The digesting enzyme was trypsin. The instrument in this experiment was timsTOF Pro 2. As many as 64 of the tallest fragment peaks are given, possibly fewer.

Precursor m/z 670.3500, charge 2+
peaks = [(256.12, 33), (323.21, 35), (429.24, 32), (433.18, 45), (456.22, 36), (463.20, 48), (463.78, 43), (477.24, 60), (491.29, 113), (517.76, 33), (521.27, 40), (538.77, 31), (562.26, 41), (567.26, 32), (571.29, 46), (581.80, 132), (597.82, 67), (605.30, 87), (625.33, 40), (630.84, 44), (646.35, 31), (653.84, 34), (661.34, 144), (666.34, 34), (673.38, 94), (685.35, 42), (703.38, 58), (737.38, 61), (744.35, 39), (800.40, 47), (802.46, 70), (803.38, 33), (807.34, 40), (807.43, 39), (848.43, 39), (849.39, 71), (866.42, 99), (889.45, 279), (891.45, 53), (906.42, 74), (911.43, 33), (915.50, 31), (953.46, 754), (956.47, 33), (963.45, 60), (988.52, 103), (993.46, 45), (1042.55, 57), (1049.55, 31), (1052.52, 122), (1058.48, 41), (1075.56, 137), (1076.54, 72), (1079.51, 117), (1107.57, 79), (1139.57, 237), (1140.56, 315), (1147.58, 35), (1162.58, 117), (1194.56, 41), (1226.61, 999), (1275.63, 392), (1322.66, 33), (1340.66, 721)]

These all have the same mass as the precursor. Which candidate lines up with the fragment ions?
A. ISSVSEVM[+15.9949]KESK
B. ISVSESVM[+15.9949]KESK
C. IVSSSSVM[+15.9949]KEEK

A

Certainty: 0.90
Assignments: 477.24 y8++ | 491.29 y4 | 517.76 y9-H2O++ | 661.34 precursor-H2O++ | 737.38 y6 | 848.43 y7-H2O | 849.39 b8 | 866.42 y7 | 953.46 y8 | 988.52 y9-CH4SO | 1052.52 y9 | 1075.56 y10-CH4SO | 1139.57 y10 | 1162.58 y11-CH4SO | 1226.61 y11